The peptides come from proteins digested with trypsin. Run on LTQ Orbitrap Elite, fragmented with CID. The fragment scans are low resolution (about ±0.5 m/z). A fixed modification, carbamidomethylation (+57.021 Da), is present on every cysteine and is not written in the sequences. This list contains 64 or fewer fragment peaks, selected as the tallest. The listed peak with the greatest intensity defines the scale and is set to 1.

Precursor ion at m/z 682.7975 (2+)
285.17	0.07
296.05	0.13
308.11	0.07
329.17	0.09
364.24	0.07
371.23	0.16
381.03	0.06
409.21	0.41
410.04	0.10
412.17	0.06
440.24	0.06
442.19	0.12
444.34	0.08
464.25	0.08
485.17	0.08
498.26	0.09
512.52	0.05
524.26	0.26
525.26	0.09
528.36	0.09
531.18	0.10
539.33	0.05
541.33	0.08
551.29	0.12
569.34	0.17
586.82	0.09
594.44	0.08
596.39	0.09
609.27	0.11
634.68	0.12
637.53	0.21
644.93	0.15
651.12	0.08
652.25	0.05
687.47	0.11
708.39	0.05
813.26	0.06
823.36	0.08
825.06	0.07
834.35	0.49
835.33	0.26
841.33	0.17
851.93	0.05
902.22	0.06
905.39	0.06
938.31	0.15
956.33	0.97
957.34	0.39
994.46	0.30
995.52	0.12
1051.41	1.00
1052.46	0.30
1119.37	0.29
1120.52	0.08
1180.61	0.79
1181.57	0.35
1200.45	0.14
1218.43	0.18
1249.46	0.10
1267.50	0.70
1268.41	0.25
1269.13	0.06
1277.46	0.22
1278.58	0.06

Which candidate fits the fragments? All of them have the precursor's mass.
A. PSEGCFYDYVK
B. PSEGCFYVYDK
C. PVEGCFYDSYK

Select A (PSEGCFYDYVK). Matched fragment ions of the b and y series: 15 for A, 12 for B and 5 for C.

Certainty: 99%
Fragment assignments: 296.05 (b3-H2O); 371.23 (b4); 409.21 (y3); 410.04 (y3+i); 524.26 (y4); 525.26 (y4+i); 531.18 (b5); 813.26 (a7); 823.36 (b7-H2O); 834.35 (y6); 835.33 (y6+i); 841.33 (b7); 938.31 (b8-H2O); 956.33 (b8); 957.34 (b8+i); 994.46 (y7); 995.52 (y7+i); 1051.41 (y8); 1052.46 (y8+i); 1119.37 (b9); 1120.52 (b9+i); 1180.61 (y9); 1181.57 (y9+i); 1200.45 (b10-H2O); 1218.43 (b10); 1249.46 (y10-H2O); 1267.50 (y10); 1268.41 (y10+i)